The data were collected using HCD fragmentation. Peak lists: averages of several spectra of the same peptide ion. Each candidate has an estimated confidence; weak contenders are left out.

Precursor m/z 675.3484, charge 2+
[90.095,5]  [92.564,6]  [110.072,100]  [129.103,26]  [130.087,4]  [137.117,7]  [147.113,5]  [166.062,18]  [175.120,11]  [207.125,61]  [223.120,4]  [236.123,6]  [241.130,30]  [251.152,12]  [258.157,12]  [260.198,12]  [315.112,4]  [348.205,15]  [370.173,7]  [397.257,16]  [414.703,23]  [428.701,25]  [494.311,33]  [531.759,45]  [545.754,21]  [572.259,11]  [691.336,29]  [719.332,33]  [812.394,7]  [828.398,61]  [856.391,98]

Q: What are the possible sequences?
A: TRPCNFHPHLK, firm, 99%

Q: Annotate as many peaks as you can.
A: {"imm(H)": 110.072, "y1-H2O+": 129.103, "y1-NH3+": 130.087, "y1+": 147.113, "b2-NH3+": 241.130, "internal HL": 251.152, "b2+": 258.157, "y2+": 260.198, "internal PCN": 315.112, "internal PHL": 348.205, "y3+": 397.257, "b7++": 428.701, "y4+": 494.311, "b9++": 545.754, "b5+": 572.259, "a6+": 691.336, "b6+": 719.332, "a7+": 828.398, "b7+": 856.391}

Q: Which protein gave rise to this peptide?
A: Molybdenum cofactor biosynthesis protein B (moaB, P0AEZ9), residues 159 to 169.